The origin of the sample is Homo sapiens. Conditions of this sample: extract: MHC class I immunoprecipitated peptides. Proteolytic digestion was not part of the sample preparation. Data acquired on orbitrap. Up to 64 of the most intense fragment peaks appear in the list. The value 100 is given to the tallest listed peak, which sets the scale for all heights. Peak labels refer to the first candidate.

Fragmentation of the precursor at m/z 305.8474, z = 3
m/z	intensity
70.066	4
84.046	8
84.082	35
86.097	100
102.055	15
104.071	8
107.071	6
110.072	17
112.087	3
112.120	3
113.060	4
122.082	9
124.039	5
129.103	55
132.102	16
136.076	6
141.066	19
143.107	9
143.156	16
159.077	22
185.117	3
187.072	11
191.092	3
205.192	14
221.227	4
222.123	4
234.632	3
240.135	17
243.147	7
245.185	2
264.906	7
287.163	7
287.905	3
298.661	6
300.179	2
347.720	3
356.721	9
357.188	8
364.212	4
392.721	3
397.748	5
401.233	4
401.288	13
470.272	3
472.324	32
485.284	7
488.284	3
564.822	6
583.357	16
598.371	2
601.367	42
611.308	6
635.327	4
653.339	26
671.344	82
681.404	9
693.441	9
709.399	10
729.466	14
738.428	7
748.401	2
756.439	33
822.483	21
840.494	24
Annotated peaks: 84.046 (imm(E-H2O)), 84.082 (imm(K-NH3)), 86.097 (imm(L/I)), 102.055 (imm(E)), 112.087 (imm(R-NH3)), 132.102 (y1), 159.077 (a2), 187.072 (b2), 245.185 (y2), 356.721 (y6-NH3²⁺), 357.188 (int. EAR), 392.721 (b7²⁺), 401.288 (y3), 470.272 (int. EARL), 472.324 (y4), 485.284 (int. KEAR), 583.357 (y5-H2O), 601.367 (y5), 653.339 (b6-H2O), 671.344 (b6), 729.466 (y6), 840.494 (y7-H2O)
Best hit: GEKEARLI
Posterior probability: 0.99
Also possible: -
PTMs: none | Formula: C39H70N12O13 | Theoretical neutral mass: 914.5185 Da | Mass error: +2.0 ppm | Share of listed intensity explained: 57% | Bonds covered: 6 of 7 | Species: Homo sapiens | Precursor neutral mass: 914.520 Da | Residues the ladder does not order: G1-E2